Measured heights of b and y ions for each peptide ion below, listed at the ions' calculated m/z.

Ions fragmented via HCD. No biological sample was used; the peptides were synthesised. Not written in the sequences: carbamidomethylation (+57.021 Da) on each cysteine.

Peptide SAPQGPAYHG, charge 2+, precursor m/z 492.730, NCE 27
159.076 5 b2
213.098 10 y2
256.129 2 b3
365.169 2 y7++
384.188 6 b4
413.696 100 y8++
441.209 5 b5
455.214 3 b9++
544.251 15 y5
601.273 41 y6
729.331 5 y7
826.384 8 y8

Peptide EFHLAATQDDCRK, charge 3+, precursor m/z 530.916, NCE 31
147.113 52 y1
232.126 31 y3++
289.639 28 y4++
411.182 19 y6++
414.177 67 b3
461.706 28 y7++
463.245 64 y3
497.225 41 y8++
527.261 25 b4
532.743 100 y9++
578.271 31 y4
589.285 88 y10++
657.815 49 y11++
669.336 28 b6
693.298 82 y5
821.357 42 y6

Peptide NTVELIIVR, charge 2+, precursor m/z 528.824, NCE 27
175.119 5 y1
216.098 39 b2
274.187 6 y2
315.166 10 b3
387.271 17 y3
421.279 3 y7++
444.209 8 b4
471.803 2 y8++
500.355 27 y4
557.293 4 b5
613.440 37 y5
670.377 2 b6
742.482 100 y6
841.551 73 y7
942.598 2 y8

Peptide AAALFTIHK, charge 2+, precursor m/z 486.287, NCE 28
143.081 47 b2
147.113 11 y1
214.119 57 b3
284.172 22 y2
323.190 4 y5++
327.203 10 b4
379.732 17 y6++
397.256 7 y3
415.250 36 y7++
450.769 21 y8++
474.271 2 b5
498.303 28 y4
575.319 1 b6
645.372 100 y5
758.456 57 y6
825.462 3 b8
829.493 63 y7
900.530 6 y8